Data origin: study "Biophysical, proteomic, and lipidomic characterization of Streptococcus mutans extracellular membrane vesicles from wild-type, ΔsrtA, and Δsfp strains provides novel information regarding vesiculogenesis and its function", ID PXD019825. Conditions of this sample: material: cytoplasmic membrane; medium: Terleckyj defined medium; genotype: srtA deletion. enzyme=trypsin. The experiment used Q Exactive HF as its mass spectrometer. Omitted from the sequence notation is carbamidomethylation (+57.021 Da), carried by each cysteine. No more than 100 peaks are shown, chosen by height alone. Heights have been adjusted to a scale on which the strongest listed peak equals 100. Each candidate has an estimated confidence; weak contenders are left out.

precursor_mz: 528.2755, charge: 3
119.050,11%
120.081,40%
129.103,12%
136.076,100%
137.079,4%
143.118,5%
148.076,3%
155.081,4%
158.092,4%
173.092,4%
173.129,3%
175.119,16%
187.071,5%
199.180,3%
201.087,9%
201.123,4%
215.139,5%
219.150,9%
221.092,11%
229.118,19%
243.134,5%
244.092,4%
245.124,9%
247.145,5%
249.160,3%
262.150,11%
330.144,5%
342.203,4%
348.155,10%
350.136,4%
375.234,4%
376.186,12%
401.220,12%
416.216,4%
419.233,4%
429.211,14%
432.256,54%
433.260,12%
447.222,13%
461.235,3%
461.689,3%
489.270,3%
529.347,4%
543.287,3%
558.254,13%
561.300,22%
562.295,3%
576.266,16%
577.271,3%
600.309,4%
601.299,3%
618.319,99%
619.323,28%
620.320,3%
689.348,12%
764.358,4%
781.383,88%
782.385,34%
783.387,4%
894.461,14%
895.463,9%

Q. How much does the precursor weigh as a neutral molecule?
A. Applying (m/z − 1.00728) × 3 yields 1581.805 Da.

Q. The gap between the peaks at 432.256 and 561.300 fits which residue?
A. The step is 129.044; glutamate (E) has residue mass 129.043 and matches it.

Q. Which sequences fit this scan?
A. EAFVEIIYGEGISR (prob. 0.99)

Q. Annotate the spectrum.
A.
y_1	175.119
y_2	262.150
y_3	375.234
y_4	432.256
y_5	561.300
y_6	618.319
y_7	781.383
y_8	894.461
b_2	201.087
b_3	348.155
b_4	447.222
b_5	576.266
b_6	689.348
y_1-NH3	158.092
y_2-NH3	245.124
y_5-H2O	543.287
y_6-H2O	600.309
y_6-NH3	601.299
y_7-NH3	764.358
b_3-H2O	330.144
b_4-H2O	429.211
b_5-H2O	558.254
a_2	173.092
int(IS-CO)	173.129
int(GE)	187.071
int(IS)	201.123
int(EI-CO)	215.139
int(FV-CO)	219.150
int(YG)	221.092
int(VE)	229.118
int(EI)	243.134
int(GEG)	244.092
int(FV)	247.145
int(VEI)	342.203
int(YGE)	350.136
int(FVE)	376.186
int(FVEI)	489.270
immonium F	120.081
immonium Y	136.076
immonium Y 13C	137.079
y_4 13C	433.260
b_5 13C	577.271
y_6 13C	619.323
y_7 13C	782.385
y_7 13C2	783.387
y_8 13C	895.463